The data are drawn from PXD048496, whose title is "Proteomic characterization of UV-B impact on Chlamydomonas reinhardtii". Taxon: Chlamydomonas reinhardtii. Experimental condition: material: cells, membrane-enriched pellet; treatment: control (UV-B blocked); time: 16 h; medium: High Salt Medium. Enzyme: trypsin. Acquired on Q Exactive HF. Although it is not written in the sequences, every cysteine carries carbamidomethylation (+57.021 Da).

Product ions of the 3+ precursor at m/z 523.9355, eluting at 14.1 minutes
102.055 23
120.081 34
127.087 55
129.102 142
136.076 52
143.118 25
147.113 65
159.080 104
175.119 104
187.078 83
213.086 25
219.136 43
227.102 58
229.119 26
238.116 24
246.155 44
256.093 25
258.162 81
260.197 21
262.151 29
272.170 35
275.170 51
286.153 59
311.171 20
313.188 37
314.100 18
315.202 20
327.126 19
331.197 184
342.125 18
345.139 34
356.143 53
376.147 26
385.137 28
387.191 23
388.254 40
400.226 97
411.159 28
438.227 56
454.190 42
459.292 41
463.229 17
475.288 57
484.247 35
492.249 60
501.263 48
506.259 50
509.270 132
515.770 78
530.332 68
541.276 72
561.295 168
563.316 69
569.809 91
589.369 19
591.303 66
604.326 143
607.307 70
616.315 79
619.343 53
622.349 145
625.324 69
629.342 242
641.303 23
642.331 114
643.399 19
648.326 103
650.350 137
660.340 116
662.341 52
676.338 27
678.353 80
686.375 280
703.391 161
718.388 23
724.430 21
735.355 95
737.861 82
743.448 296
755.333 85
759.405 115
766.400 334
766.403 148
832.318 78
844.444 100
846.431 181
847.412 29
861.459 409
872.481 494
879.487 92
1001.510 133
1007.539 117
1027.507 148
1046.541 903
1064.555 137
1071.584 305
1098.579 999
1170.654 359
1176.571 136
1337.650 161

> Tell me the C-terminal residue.
Lysine (K)

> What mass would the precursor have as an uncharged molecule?
1568.785 Da [(m/z − 1.00728) × 3].

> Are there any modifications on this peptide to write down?
None to report.

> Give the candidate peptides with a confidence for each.
VWADPEEGGVAKPSK, firm, 99%

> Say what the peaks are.
y1 147.113; y3 331.197; y4 459.292; y5 530.332; y6²⁺ 315.202; y8 743.448; y9 872.481; y10²⁺ 501.263; y11 1098.579; y12²⁺ 607.307; b2 286.153; y1-H2O 129.102; y3-H2O 313.188; y11-NH3²⁺ 541.276; a2 258.162; PEE internal 356.143; imm. E 102.055
Further peaks fit a co-eluting peptide: MREIVHIQGGQCGNQIGAK/4 at m/z 524.77, with y3 275.170; y4 388.254; b5 629.342; b6 766.403; y8 847.412; b7 879.487; b8 1007.539